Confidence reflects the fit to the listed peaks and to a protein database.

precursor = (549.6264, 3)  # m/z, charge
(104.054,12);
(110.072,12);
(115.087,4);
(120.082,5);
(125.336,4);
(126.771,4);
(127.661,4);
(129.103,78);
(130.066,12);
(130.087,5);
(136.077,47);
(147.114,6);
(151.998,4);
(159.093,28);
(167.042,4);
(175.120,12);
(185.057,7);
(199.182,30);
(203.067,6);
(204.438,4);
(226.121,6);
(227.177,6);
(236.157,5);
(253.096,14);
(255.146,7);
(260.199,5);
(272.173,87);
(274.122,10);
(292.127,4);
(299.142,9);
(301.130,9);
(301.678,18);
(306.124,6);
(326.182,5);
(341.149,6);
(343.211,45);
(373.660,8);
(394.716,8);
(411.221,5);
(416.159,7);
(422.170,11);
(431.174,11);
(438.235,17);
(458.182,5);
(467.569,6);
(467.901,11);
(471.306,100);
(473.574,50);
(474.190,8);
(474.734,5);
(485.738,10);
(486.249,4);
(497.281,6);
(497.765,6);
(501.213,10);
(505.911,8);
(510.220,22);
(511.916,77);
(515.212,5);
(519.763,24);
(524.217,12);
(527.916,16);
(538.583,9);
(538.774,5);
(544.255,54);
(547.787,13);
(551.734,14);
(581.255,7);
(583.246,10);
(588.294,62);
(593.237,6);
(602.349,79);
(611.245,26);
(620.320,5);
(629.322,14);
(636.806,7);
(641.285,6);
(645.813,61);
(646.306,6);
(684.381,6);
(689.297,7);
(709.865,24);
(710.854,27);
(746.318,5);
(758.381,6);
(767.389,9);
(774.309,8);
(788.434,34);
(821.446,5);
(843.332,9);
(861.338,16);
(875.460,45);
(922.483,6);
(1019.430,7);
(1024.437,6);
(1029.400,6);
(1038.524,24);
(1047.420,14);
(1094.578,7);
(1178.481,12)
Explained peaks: {"147.114": "y1 +K", "260.199": "y2 +L", "684.381": "y6", "821.446": "y7 +H", "411.221": "y7²⁺", "922.483": "y8 +T", "1094.578": "y10 +TA", "547.787": "y10²⁺", "629.322": "y11²⁺ +Y", "710.854": "y12²⁺ +Y", "767.389": "y13²⁺ +L", "227.177": "b2 +LL", "129.103": "y1-H2O", "130.087": "y1-NH3", "255.146": "y4-NH3²⁺", "538.774": "y10-H2O²⁺", "620.320": "y11-H2O²⁺", "758.381": "y13-H2O²⁺", "199.182": "a2", "110.072": "imm H", "136.077": "imm Y"}
What it could be:
  LLYYTATHSAEHLK [90%]
Molecular formula: C76H115N19O22; Theoretical neutral mass: 1645.8464 Da; Mass error: +6.6 ppm; Share of listed intensity explained: 19%; Bond coverage: 9 of 13; Observed mass: 1645.857 Da; Residues the ladder does not order: T5-A6, S9-H12

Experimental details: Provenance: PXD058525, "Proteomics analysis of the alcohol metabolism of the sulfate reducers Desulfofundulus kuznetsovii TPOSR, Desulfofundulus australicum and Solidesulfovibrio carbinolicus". Conditions of this sample: material: cells; genotype: wild type; treatment: electron donor: ethanol; dose: 20 mM; medium: sulfate basal medium with cobalt and vitamin B12; time: mid-exponential phase. The enzyme used for digestion was trypsin. Acquisition details: instrument Orbitrap Exploris 480, fragmentation HCD.